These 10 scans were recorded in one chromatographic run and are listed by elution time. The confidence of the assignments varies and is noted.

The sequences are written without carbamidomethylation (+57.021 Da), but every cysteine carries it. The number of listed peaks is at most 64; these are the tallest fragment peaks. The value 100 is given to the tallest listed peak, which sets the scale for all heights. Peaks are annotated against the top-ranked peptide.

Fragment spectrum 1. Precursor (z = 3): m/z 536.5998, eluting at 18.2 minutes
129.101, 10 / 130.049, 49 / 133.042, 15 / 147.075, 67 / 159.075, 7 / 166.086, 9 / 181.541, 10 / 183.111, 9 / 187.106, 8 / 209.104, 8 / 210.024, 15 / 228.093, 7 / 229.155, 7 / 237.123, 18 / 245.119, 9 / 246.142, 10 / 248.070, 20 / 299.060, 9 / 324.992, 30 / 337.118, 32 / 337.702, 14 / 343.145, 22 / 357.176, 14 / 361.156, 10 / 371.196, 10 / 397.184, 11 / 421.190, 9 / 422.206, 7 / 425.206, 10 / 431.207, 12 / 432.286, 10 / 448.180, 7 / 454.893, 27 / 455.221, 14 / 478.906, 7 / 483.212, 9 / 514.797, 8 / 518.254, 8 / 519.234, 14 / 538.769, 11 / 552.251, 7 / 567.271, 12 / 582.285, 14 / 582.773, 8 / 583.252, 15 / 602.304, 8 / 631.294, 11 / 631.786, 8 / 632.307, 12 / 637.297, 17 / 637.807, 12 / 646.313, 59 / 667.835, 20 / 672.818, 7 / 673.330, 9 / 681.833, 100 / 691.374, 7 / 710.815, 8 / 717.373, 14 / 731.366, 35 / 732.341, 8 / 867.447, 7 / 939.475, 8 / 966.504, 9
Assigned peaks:
* 130.049 = y1-NH3
* 147.075 = y1
* 159.075 = b2
* 209.104 = internal HA
* 246.142 = y2
* 397.184 = b4
* 538.769 = b10++
* 582.285 = b11++
* 583.252 = b6
* 637.297 = b12-H2O++
* 637.807 = b12-NH3++
* 646.313 = b12++
* 672.818 = b13-H2O++
* 681.833 = b13++
* 731.366 = b14++
* 939.475 = b9
Best candidate: ASTHADISRHSQAVQ, 0.99
Elemental formula: C65H106N24O24
Error: -2.2 ppm
Cleavages seen: 9 of 14
Protein match: Filaggrin (FLG, P20930)
Protein's organism: Homo sapiens

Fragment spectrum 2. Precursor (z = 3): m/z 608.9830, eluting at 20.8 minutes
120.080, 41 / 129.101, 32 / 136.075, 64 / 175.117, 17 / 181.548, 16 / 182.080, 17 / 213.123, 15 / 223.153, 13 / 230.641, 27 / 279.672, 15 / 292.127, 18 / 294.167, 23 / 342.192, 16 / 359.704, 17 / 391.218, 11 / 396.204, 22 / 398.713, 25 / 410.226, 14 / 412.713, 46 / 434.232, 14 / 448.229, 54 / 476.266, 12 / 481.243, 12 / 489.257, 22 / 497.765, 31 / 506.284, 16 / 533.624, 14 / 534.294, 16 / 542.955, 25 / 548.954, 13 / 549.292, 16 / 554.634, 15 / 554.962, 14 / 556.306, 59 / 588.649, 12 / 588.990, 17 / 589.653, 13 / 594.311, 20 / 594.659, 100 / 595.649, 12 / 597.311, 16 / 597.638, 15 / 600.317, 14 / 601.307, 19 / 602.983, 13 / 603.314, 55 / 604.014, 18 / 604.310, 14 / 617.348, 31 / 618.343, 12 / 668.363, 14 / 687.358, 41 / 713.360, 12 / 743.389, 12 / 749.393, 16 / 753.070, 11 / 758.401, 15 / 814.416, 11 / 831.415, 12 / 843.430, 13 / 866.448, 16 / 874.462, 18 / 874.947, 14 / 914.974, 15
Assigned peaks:
* 120.080 = immonium F
* 136.075 = immonium Y
* 182.080 = y1
* 292.127 = y2-H2O
* 359.704 = b6++
* 410.226 = b7++
* 489.257 = b4
* 600.317 = b5-NH3
* 602.983 = prec-H2O+++
* 603.314 = prec-NH3+++
* 604.310 = b10-NH3++
* 617.348 = b5
* 668.363 = b11-NH3++
* 749.393 = b12-H2O++
* 758.401 = b12++
* 843.430 = y6
Best candidate: FARNKTTYNKKYQY, 0.99
Elemental formula: C84H125N23O23
Error: -2.6 ppm
Cleavages seen: 7 of 13
Protein match: Phospholipase A2, membrane associated (PLA2G2A, P14555)
Protein's organism: Homo sapiens

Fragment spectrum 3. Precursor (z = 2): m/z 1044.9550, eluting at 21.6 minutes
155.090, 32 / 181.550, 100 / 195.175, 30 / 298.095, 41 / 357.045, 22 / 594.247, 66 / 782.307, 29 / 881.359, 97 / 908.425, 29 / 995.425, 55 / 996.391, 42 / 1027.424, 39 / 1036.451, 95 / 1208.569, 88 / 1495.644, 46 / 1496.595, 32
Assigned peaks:
* 298.095 = b2
* 594.247 = y4
* 881.359 = y7
* 996.391 = y8
* 1036.451 = prec-NH3++
* 1208.569 = b12
* 1495.644 = b15
Best candidate: HCGVGGRGSPKDATDRCCV, 0.60

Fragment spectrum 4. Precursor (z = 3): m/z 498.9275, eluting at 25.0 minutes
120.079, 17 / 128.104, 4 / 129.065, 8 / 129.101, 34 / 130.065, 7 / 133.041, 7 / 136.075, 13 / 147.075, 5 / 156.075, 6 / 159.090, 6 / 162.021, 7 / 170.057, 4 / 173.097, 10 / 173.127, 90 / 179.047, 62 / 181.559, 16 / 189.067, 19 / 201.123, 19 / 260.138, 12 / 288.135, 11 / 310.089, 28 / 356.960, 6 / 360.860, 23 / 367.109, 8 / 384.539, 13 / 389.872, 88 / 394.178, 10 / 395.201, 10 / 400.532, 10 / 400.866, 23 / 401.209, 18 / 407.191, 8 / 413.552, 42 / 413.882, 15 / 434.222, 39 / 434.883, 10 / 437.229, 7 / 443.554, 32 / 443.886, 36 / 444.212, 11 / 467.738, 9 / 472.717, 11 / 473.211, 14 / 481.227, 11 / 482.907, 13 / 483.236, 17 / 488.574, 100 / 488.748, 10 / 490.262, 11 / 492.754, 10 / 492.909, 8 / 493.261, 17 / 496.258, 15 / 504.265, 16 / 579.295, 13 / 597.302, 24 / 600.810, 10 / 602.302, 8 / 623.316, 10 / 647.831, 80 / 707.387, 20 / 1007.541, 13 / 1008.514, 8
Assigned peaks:
* 159.090 = immonium W
* 173.127 = a2
* 179.047 = y1
* 201.123 = b2
* 394.178 = y3
* 493.261 = prec-NH3+++
* 504.265 = y9++
* 579.295 = y5
* 597.302 = y10++
* 602.302 = b5
* 647.831 = y11++
* 707.387 = y6
* 1007.541 = y9
Best candidate: SLTWNSVKGKKSC, 0.99
Elemental formula: C64H107N19O20S
Error: -3.6 ppm
Cleavages seen: 8 of 12
Protein match: Lactotransferrin (LTF, P02788)
Protein's organism: Homo sapiens

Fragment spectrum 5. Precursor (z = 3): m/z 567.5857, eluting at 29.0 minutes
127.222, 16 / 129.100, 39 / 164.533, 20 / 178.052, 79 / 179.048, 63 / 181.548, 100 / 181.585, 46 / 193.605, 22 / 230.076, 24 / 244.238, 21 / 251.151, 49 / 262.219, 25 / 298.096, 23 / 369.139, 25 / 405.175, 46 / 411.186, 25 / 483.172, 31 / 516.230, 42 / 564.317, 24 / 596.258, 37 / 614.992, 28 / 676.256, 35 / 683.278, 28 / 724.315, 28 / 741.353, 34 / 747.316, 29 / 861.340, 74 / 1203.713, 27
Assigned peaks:
* 179.048 = y1
* 230.076 = b2
* 516.230 = y4
* 596.258 = b6-NH3
* 676.256 = y5
* 724.315 = b8-NH3
* 741.353 = b8
* 861.340 = y7
Best candidate: NDGKTPGAVNACHLSC, 0.90
Elemental formula: C67H109N23O25S2
Error: -3.2 ppm
Cleavages seen: 6 of 15
Protein match: Lysozyme C (LYZ, P61626)
Protein's organism: Homo sapiens

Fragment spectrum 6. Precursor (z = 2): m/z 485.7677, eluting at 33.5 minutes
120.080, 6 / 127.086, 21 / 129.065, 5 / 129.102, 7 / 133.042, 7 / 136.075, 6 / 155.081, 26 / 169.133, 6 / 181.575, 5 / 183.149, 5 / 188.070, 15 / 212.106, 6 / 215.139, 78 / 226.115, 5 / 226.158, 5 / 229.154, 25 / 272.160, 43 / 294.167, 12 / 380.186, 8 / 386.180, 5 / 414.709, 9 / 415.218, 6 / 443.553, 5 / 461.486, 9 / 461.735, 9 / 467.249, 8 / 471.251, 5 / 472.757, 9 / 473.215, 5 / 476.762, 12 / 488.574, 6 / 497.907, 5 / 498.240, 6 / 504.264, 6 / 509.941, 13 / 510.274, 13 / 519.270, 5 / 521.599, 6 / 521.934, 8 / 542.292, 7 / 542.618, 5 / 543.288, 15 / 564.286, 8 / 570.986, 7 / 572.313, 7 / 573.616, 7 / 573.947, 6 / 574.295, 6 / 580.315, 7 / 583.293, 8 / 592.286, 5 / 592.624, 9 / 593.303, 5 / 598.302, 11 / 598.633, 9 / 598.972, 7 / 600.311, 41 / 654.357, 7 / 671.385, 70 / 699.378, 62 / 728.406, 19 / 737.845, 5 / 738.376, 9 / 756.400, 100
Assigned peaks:
* 127.086 = internal GP-CO
* 155.081 = internal GP
* 215.139 = y2
* 272.160 = y3
* 476.762 = prec-H2O++
* 543.288 = b5
* 572.313 = a6
* 600.311 = b6
* 671.385 = a7
* 699.378 = b7
* 728.406 = a8
* 756.400 = b8
Best candidate: RLSGEGVGPV, 0.90
Elemental formula: C41H71N13O14
Error: -3.6 ppm
Cleavages seen: 4 of 9
Protein match: Keratin, type II cytoskeletal 5 (KRT5, P13647)
Protein's organism: Homo sapiens

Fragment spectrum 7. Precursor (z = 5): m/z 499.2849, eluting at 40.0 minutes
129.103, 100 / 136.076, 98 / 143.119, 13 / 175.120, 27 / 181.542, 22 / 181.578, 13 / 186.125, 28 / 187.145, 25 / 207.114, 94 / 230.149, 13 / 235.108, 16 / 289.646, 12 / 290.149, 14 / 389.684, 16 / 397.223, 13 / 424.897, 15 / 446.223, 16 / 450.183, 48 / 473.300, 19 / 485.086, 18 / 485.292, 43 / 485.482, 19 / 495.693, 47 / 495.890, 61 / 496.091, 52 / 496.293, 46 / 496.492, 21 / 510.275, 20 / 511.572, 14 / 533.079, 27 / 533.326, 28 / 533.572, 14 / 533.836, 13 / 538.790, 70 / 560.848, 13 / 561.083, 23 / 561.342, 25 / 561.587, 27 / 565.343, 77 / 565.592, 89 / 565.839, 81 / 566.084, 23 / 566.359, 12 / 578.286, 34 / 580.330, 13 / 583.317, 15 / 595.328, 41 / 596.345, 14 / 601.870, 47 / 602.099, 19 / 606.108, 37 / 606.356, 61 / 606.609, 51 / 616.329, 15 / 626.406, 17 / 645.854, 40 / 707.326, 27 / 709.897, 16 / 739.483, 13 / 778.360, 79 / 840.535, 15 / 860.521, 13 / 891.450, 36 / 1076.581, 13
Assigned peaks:
* 136.076 = immonium Y
* 175.120 = y1
* 207.114 = a2
* 235.108 = b2
* 289.646 = y4++
* 290.149 = y2
* 389.684 = y6++
* 397.223 = y10+++
* 446.223 = y7++
* 450.183 = y3
* 485.086 = y20^5
* 495.693 = prec-H2O^5
* 495.890 = prec-NH3^5
* 496.091 = prec-NH3^5 isotope
* 496.293 = prec-NH3^5 2nd isotope
* 496.492 = prec-NH3^5 3rd isotope
* 510.275 = y8++
* 538.790 = y9++
* 578.286 = y4
* 595.328 = y10++
* 601.870 = b10++
* 645.854 = y11++
* 707.326 = y5
* 709.897 = y12++
* 778.360 = y6
* 860.521 = b7
* 891.450 = y7
* 1076.581 = y9
Best candidate: AYEKRVLITKTLGKIAEKCDR, 0.99
Elemental formula: C109H190N32O32S
Error: -2.5 ppm
Cleavages seen: 15 of 20
Protein match: Secretoglobin family 1D member 1 (SCGB1D1, O95968)
Protein's organism: Homo sapiens

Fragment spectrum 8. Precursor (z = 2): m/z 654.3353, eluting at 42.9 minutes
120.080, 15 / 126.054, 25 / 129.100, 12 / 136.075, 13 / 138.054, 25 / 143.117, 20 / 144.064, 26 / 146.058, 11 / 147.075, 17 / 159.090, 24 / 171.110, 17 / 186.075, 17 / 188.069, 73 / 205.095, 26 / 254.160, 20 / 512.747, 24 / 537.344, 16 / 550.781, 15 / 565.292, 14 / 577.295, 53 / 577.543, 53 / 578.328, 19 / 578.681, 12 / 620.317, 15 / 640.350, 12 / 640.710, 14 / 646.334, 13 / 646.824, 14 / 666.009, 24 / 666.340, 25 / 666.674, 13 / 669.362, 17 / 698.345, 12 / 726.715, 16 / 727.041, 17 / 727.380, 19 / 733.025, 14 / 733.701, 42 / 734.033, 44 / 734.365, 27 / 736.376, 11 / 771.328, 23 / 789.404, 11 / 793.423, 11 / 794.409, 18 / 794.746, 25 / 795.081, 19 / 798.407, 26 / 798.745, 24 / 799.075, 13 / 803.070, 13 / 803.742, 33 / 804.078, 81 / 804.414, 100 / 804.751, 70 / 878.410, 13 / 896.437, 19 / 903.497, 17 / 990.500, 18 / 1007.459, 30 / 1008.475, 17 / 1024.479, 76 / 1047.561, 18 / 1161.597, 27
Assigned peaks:
* 143.117 = a2
* 147.075 = y1
* 171.110 = b2
* 512.747 = y10++
* 537.344 = b5
* 771.328 = y8
* 903.497 = b9
* 1007.459 = y10-NH3
* 1024.479 = y10
* 1047.561 = b11
* 1161.597 = b12
Best candidate: GLLPRPPGDSGNQ, 0.98
Elemental formula: C55H90N18O19
Error: -5.3 ppm
Cleavages seen: 6 of 12
Protein match: Proline-rich protein 4 (PRR4, Q16378)
Protein's organism: Homo sapiens

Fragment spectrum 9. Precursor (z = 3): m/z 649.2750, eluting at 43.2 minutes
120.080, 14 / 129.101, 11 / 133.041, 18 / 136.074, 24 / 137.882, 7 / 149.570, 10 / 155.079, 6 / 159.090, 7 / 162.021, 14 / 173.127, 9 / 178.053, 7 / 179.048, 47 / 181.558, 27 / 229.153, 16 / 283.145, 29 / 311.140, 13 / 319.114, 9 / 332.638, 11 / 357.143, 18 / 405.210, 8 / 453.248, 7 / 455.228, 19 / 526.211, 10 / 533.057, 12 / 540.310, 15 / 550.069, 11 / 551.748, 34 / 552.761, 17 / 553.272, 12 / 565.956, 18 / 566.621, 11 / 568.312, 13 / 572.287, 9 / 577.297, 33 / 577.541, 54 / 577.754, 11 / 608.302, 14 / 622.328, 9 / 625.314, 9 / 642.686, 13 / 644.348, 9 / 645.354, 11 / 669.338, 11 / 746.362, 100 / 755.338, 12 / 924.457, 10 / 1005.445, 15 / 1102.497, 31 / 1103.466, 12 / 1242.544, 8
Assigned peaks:
* 120.080 = immonium F
* 136.074 = immonium Y
* 179.048 = y1
* 283.145 = a2
* 311.140 = b2
* 357.143 = internal PGSD
* 551.748 = y10++
* 746.362 = y6
* 1005.445 = y9
* 1102.497 = y10
Best candidate: YFSQSCAPGSDPRSNLC, 0.90
Elemental formula: C80H120N24O29S2
Error: -3.2 ppm
Cleavages seen: 5 of 16
Protein match: Lactotransferrin (LTF, P02788)
Protein's organism: Homo sapiens

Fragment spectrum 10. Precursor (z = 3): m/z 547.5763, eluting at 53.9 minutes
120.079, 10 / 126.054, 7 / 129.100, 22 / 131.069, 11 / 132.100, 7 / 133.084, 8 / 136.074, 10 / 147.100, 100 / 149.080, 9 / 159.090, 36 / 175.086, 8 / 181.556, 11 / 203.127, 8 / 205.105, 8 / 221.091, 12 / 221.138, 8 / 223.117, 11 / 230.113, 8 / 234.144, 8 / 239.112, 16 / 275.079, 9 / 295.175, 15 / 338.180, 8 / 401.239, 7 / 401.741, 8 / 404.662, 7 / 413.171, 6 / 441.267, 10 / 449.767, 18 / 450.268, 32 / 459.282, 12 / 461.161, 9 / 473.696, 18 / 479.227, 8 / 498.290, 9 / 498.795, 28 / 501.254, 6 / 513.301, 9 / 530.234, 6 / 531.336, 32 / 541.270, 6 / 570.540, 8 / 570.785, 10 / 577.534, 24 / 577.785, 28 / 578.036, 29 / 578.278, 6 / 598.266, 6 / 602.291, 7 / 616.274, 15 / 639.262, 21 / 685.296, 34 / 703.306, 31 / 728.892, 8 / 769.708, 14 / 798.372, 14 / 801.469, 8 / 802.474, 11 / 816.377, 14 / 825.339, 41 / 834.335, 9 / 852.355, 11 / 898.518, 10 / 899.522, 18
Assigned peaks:
* 136.074 = immonium Y
* 159.090 = immonium W
* 234.144 = y2
* 239.112 = b2
* 338.180 = b3
* 404.662 = y6-NH3++
* 413.171 = y6++
* 461.161 = internal WCN
* 479.227 = y4
* 501.254 = b4
* 598.266 = b5-H2O
* 616.274 = b5
* 639.262 = y5
* 685.296 = b6-H2O
* 703.306 = b6
* 798.372 = b7-H2O
* 816.377 = b7
* 825.339 = y6
Best candidate: HTVYDSIWCNMKS, 0.99
Elemental formula: C71H105N19O22S2
Error: -3.2 ppm
Cleavages seen: 9 of 12
Protein match: Mammaglobin-B (SCGB2A1, O75556)
Protein's organism: Homo sapiens

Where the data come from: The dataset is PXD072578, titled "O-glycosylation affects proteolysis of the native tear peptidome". Biological source: Homo sapiens. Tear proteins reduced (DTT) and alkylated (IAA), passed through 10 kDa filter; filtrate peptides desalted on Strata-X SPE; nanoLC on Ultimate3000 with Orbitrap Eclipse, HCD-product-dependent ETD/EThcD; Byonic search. Recorded for this sample: material: tear fluid; extract: endogenous peptides (10 kDa filtrate). Protease treatment was omitted before the peptides were measured. Instrument: Orbitrap Eclipse (fragmentation by HCD).